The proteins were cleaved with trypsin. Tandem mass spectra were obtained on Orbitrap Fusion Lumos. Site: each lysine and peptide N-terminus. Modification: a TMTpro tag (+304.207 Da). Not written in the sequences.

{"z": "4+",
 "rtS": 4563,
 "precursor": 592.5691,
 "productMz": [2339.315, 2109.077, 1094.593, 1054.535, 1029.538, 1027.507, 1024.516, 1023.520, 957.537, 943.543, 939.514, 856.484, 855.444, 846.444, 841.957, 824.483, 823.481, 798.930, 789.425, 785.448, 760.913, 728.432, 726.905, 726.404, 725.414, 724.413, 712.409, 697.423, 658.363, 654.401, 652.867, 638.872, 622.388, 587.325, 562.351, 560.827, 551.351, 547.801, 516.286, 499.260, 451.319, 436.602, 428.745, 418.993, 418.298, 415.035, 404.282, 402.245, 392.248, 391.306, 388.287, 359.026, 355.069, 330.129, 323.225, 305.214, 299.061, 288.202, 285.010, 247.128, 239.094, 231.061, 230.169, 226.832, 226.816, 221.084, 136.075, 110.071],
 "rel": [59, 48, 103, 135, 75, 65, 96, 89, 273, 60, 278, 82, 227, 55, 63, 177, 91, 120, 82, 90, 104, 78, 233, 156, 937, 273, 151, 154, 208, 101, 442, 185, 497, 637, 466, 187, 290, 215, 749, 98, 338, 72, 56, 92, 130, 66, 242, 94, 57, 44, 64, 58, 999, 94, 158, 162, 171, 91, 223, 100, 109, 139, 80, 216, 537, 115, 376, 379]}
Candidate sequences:
  VFAYATHPIFSGNAANNLR (prob. 99%)
Formula: C102[13C]7H164N28[15N]2O29 | Calculated mass: 2366.2456 Da | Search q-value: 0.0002 | Observed mass: 2366.247 Da
Matched peaks: y2 = 288.202, y3 = 402.245, y4 = 516.286, y5 = 587.325, y6 = 658.363, b1 = 404.282, b2 = 551.351, b3 = 622.388, b4 = 785.448, b5 = 856.484, b6 = 957.537, b7 = 1094.593, b7++ = 547.801, b9++ = 652.867, b10++ = 726.404, b13++ = 855.444, y4-NH3 = 499.260, b11-H2O++ = 760.913, b12-H2O++ = 789.425, b13-H2O++ = 846.444, imm(H) = 110.071, imm(Y) = 136.075, intact tag = 305.214, b10++ M+1 = 726.905
Looks chimeric with: SLGYVDDL (2+, m/z 593.32): y2 = 247.128, b3 = 562.351, b4 = 725.414, b5 = 824.483, b6 = 939.514, b7 = 1054.535